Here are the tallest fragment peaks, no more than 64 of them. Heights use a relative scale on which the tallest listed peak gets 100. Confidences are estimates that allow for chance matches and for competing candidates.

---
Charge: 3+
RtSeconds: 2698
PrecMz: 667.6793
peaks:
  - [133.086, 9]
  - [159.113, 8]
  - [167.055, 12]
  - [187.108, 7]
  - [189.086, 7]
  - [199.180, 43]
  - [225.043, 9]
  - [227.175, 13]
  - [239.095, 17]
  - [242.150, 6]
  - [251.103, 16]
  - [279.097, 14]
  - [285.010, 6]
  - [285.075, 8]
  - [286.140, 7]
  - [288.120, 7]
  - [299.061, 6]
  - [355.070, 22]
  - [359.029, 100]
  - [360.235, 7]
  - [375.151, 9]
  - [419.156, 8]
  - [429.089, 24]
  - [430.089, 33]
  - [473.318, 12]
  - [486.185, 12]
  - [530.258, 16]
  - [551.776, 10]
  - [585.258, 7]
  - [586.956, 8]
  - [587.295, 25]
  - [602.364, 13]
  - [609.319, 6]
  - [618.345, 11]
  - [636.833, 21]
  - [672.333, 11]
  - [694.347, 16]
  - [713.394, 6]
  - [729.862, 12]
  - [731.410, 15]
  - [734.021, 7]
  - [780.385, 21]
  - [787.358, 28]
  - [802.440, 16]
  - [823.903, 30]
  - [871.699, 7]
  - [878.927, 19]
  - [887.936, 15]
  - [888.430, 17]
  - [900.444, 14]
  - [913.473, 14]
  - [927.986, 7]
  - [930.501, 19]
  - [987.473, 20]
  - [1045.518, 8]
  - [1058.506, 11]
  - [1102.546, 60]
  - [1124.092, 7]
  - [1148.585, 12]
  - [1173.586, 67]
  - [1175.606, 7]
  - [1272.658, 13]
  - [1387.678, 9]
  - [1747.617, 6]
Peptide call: LLQSTADVAGDQAEEIRGK (confidence 99%)
Modified residues: none
Chemical formula: C83H141N25O32
Calculated mass: 2000.0174 Da
Error: -0.7 ppm
Matched intensity: 53%
Bond coverage: 15 of 18
Neutral mass: 2000.016 Da
Peak annotations:
y2-NH3	187.108
int(ST)	189.086
a2	199.180
b2	227.175
int(LQ)	242.150
int(ADV)	286.140
int(TAD)	288.120
y3	360.235
int(STAD)	375.151
y4	473.318
y10 2+	551.776
y11 2+	587.295
y5	602.364
y12 2+	636.833
y13 2+	694.347
y6-H2O	713.394
y14 2+	729.862
y6	731.410
y15 2+	780.385
y7	802.440
y16 2+	823.903
y17-H2O 2+	878.927
y17 2+	887.936
y17 2+ isotope	888.430
y8-NH3	913.473
y8	930.501
y9	1045.518
y10	1102.546
y11	1173.586
y12	1272.658
y13	1387.678

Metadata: The protein sample was treated with trypsin for digestion.